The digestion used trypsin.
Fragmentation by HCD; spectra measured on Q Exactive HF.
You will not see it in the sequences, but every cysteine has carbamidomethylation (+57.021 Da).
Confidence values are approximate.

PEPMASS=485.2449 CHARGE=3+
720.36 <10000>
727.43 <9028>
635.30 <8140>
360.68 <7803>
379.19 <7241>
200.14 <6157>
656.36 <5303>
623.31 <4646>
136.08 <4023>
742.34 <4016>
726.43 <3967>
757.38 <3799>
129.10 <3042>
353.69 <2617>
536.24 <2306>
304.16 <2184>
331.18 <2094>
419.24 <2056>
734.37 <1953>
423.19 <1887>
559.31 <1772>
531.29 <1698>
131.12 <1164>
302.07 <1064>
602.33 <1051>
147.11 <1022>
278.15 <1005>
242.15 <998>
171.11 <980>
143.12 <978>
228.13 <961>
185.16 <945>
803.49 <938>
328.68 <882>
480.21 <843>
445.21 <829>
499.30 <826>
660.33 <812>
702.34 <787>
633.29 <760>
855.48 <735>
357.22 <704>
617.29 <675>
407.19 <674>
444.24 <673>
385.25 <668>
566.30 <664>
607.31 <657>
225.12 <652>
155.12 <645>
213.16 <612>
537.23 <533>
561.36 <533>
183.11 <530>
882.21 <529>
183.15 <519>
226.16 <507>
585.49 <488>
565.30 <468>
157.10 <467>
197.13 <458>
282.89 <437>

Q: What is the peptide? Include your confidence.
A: YDKEVVPSIM[Oxidation]EK
Confidence: high, 99%

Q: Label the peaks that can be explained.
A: y1 +K at 147.11, y3 +M[Oxidation]E at 423.19, y5 +SI at 623.31, y6 +P at 720.36, y6++ at 360.68, b3 +YDK at 407.19, b4 +E at 536.24, b5 +V at 635.30, b6 +V at 734.37, y1-H2O at 129.10, y5-CH4SO at 559.31, y6-CH4SO at 656.36, y6-H2O at 702.34, y6-CH4SO++ at 328.68, b5-H2O at 617.29, a3 at 379.19, int VP at 197.13, int KEV at 357.22, int PSIM[Oxidation] at 445.21, Y immonium at 136.08